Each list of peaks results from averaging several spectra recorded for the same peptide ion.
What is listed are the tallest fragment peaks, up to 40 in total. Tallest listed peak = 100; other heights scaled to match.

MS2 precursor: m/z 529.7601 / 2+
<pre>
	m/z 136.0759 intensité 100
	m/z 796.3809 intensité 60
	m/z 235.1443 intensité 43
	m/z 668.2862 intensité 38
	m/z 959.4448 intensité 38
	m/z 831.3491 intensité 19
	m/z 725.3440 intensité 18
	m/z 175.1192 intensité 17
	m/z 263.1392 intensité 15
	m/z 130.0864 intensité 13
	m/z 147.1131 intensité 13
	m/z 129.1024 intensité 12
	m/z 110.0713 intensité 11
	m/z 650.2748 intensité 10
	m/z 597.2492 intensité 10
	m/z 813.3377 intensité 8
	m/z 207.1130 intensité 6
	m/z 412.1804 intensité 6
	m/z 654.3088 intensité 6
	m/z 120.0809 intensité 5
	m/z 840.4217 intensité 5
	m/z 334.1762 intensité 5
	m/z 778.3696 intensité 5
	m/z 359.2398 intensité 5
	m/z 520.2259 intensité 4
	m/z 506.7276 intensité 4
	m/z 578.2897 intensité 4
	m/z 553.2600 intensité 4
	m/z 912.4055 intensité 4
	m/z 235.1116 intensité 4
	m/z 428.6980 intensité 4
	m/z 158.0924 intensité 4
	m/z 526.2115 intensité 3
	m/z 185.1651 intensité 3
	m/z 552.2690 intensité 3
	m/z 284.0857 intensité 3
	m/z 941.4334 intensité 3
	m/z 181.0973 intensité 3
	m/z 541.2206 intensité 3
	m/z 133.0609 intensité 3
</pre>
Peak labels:
129.10	y1-H2O
130.09	y1-NH3
136.08	Imm-Y
147.11	y1
207.11	internal-YA-CO
235.11	internal-YA
235.14	a2
263.14	b2
334.18	b3
541.22	y5
654.31	y6
725.34	y7
778.37	y8-H2O
796.38	y8
912.41	b9
941.43	y9-H2O
959.44	y9
Plausible peptides:
#1 VYAAIEAGDK + a sodium ion in place of a proton (+21.982 Da) (site open) [very strong, 99%]
Species: Escherichia coli

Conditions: The sample comes from Escherichia coli. The experiment used HCD for fragmentation.